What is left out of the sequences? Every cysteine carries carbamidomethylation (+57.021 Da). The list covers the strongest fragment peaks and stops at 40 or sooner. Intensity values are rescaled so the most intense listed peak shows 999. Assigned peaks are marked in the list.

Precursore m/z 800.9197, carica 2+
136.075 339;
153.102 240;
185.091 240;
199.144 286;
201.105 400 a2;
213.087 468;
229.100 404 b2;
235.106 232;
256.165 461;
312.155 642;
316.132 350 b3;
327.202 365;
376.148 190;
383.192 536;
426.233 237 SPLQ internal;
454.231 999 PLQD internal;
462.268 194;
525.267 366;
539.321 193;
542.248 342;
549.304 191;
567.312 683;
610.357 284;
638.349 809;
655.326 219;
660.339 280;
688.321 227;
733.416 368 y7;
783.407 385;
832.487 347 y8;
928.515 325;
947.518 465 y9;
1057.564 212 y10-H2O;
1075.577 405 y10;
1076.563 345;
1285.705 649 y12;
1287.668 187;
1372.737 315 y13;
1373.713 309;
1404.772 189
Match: PMSPLQDVSTIIGSR
P(correct): 90%
Modifications: none; Chemical formula: C68H117N19O23S; Calculated mass: 1599.8290 Da; Mass error: -2.6 ppm; Cleavages seen: 6 of 14; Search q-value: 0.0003; Organism: Homo sapiens; Stretches of unproven order: P1-M2, P4-L5, S9-R15

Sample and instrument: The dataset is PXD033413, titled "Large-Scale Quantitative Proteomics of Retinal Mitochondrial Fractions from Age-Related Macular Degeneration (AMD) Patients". The material is from Homo sapiens. Recorded for this sample: material: retinal pigment epithelium, organelle-enriched fraction; clinical group: no AMD (Minnesota Grading System stage 1). enzyme=trypsin. Instrument of acquisition: Orbitrap Fusion Lumos.